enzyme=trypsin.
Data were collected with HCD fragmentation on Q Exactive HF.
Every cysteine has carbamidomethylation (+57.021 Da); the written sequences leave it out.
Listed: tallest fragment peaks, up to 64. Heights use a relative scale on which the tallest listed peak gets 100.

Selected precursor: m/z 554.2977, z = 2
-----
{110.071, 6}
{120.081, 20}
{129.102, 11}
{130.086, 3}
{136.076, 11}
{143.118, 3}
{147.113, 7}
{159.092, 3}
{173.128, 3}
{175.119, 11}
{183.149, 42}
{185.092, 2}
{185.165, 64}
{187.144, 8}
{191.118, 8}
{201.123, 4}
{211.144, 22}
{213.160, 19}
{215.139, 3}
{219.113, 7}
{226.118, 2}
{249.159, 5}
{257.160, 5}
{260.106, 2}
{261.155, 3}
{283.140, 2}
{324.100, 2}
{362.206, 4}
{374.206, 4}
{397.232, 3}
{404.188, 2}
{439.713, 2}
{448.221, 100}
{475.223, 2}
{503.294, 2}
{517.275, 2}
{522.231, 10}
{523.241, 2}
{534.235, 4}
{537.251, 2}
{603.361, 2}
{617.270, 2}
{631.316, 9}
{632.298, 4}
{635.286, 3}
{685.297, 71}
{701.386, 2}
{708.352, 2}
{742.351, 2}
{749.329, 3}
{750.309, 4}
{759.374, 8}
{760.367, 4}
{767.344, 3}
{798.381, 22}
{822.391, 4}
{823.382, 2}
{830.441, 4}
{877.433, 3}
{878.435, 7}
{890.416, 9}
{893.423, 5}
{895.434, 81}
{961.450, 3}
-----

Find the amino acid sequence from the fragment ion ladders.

The precursor's neutral mass is 1106.581 Da, given m/z 554.2977 and charge 2+.

With water plus a proton (19.018) as the starting point, the y ladder from the C-terminus reads:
y1 147.113: +128.095 = K
y2 261.155: +114.042 = N
y3 362.206: +101.051 = T
y4 522.231: +160.025 = C(+57.02)
y5 685.297: +163.066 = Y
y6 798.381: +113.084 = L/I
y7 895.434: +97.053 = P
How far from the last y ion to MH+? 212.15 = a gap (could be L/I + V, in either order)

What the steps support is [212.15]PLYCTNK; they leave the rest open. Each L may be isoleucine.

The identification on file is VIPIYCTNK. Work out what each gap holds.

212.15 = VI (calculated 212.152)
Calculated mass 1106.579 Da; observed 1106.581 Da.

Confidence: 0.99
Labelled peaks:
mz,ion
129.10,y1-H2O
130.09,y1-NH3
136.08,immonium Y
147.11,y1
183.15,internal IP-CO
185.17,a2
211.14,internal IP
213.16,b2
261.16,y2
324.10,internal YC
362.21,y3
374.21,internal PIY
448.22,y7 2+
522.23,y4
534.24,internal PIYC
635.29,internal PIYCT
685.30,y5
749.33,internal PIYCTN
798.38,y6
895.43,y7